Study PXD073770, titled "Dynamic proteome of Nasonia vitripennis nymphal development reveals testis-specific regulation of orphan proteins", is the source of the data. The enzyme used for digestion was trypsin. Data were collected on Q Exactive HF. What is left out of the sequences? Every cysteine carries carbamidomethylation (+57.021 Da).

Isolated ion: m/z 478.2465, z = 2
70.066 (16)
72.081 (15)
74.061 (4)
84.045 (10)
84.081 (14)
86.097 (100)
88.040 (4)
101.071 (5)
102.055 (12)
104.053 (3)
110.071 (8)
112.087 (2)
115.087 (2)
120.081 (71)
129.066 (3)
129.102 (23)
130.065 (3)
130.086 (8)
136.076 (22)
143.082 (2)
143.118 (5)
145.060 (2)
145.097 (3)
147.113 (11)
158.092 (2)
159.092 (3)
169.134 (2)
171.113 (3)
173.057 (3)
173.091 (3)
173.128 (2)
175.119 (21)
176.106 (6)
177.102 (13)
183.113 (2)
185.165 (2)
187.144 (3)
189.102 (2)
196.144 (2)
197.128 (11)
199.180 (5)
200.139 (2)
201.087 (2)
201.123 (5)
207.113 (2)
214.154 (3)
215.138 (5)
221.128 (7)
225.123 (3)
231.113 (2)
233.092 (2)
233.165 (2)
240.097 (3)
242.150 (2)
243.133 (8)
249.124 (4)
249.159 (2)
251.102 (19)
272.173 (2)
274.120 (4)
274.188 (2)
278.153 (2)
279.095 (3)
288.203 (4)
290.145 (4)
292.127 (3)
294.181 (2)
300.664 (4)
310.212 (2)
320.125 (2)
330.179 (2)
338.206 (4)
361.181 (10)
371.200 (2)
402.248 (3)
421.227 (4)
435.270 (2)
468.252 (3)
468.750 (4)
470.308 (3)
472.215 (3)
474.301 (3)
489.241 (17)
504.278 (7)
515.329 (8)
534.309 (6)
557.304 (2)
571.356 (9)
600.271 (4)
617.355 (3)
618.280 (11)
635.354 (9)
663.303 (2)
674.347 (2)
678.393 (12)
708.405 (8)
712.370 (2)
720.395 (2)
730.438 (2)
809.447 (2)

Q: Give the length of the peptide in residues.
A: 8 residues long.

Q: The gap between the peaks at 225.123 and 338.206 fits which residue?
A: The two peaks differ by 113.083; this matches leucine or isoleucine (L/I), residue mass 113.084.

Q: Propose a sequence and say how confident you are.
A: [Gln->pyro-Glu]-QLLEQADR, 99%

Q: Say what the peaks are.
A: {"84.045": "a1", "86.097": "Imm-L/I", "88.040": "Imm-D", "101.071": "Imm-Q", "102.055": "Imm-E", "112.087": "Imm-R-NH3", "158.092": "y1-NH3", "175.119": "y1", "197.128": "a2", "207.113": "b2-H2O", "225.123": "b2", "290.145": "y2", "310.212": "a3", "338.206": "b3", "361.181": "y3", "472.215": "y4-NH3", "489.241": "y4", "600.271": "y5-H2O", "618.280": "y5"}

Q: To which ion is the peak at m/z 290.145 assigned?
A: m/z: 290.145 | Ion: y2 | Description: the last 2 residues (DR), charge 1+